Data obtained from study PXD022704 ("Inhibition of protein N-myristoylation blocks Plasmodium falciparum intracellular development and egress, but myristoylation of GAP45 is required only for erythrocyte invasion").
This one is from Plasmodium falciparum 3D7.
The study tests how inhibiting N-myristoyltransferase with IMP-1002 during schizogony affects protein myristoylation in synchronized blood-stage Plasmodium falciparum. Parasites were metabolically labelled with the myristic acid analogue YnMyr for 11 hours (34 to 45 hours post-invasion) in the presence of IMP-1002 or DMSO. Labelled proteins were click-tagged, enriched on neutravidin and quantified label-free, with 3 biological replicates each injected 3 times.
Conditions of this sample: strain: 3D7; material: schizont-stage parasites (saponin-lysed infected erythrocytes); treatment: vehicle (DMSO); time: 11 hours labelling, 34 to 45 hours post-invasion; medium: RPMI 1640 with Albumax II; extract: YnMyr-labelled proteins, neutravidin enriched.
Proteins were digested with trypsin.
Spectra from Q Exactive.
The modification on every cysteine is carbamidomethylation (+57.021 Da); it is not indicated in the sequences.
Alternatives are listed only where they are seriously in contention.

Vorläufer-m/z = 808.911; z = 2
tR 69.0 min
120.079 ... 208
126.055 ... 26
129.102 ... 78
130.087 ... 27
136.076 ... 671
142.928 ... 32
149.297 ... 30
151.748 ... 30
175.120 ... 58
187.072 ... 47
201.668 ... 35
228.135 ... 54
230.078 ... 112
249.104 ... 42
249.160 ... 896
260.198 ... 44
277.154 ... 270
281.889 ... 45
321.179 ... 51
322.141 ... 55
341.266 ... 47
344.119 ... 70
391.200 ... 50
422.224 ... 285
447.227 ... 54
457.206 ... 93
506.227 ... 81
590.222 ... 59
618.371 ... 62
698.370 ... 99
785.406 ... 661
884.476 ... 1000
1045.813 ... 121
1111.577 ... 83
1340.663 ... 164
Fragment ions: y1-H2O 129.10; y1-NH3 130.09; imm Y 136.08; internal-IN 228.14; internal-ND 230.08; a2 249.16; b2 277.15; y3 321.18; internal-NDN 344.12; b3 391.20; y4 422.22; internal-INDN 457.21; b4 506.23; y6 698.37; y7 785.41; y8 884.48; y12 1340.66
Top hit: YINDNIVSYITSSK
Conf.: very high
Lower-ranked matches: none in contention
Modified residues: none | Molecular formula: C72H113N17O25 | Matched intensity: 81% | Cleavages seen: 8 of 13 | Protein match: ER membrane protein complex subunit 1 (PF3D7_0811200, Q8IAU7) | Taxon: Plasmodium falciparum | Residues the ladder does not order: Y1-I2, N5-I6, Y9-I10, S12-K14